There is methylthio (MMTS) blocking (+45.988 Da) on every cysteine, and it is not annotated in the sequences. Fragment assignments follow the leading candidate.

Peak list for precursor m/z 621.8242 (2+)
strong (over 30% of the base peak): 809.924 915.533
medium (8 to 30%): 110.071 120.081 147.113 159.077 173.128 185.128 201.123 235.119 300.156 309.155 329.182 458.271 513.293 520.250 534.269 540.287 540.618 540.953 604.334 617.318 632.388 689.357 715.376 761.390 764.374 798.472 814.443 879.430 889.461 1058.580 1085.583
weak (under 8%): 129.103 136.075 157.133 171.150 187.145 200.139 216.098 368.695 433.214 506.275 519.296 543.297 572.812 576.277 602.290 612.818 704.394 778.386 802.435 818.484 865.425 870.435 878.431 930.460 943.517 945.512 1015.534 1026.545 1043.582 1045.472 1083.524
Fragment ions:
y4: 602.290
y5 +L: 715.376
y6 +V: 814.443
b3 +ADL: 300.156
a2: 159.077
parent-H2O(2+): 612.818
imm Y: 136.075
Shortlist:
#1 ADLEVLTYYR (0.90)
Modifications: none; Chemical formula: C57H87N13O18; Precursor mass error: +3.7 ppm; Intensity explained: 8%; Backbone bonds with an ion: 4 of 9; Protein: Inositol 1,4,5-trisphosphate-gated calcium channel ITPR2 (Itpr2, P29995); Species: Rattus norvegicus

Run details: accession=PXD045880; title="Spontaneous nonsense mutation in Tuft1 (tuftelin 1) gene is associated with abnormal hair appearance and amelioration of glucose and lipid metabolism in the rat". The sample under study is from Rattus norvegicus. The sample: strain: BXH6 recombinant inbred; material: liver; genotype: Tuft1 nonsense mutant. Proteins were digested with trypsin. The instrument was Orbitrap Exploris 480, and the fragmentation method was HCD.